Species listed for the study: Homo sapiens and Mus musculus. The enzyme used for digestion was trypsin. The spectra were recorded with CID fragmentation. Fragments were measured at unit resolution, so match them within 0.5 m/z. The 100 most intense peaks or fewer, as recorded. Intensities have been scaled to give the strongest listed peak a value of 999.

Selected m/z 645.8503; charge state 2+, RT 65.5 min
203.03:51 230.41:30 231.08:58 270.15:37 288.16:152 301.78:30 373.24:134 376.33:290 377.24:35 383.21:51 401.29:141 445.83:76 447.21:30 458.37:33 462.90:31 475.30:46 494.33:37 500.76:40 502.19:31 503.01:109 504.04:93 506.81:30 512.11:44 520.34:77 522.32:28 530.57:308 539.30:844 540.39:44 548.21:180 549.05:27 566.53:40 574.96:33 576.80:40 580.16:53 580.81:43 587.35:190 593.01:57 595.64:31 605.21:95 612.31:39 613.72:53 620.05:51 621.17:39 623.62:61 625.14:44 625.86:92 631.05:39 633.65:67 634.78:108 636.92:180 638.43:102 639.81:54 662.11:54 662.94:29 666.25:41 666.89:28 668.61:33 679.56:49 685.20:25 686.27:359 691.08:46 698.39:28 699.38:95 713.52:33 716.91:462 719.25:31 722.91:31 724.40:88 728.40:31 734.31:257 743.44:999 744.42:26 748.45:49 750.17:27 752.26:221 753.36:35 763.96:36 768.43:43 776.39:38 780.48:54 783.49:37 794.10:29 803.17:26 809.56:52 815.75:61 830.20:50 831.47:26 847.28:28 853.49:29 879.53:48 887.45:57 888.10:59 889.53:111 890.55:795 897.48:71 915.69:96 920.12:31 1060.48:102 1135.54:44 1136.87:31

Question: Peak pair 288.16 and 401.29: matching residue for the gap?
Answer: The residue matching the gap of 113.13 is leucine or isoleucine (L/I), residue mass 113.08.

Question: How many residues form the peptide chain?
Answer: 9 residues long.

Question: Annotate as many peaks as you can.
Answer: y4 (743.44), y2 (539.30), y5 (890.55), y3 (686.27), y7^2 (530.57), y1 (376.33), b7-H2O (734.31), b7 (752.26), b6-H2O (587.35), p-H2O^2 (636.92), b5 (548.21), b3 (288.16), b4 (401.29), a4 (373.24), y7 (1060.48), b6 (605.21), a7 (724.40), b8-H2O (897.48), b2 (231.08), b4-H2O (383.21), a2 (203.03), y2 M+1 (540.39), b3-H2O (270.15), y1 M+1 (377.24), b7 M+1 (753.36), b5 M+1 (549.05), y4 M+1 (744.42)

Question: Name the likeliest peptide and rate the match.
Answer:
1) TEGLFGFYK(tmt): near certain

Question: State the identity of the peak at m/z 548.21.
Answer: m/z 548.21 corresponds to b5, i.e. the first 5 residues (TEGLF), charge 1+.

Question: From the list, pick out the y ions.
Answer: y1, y2, y3, y4, y5 and y7.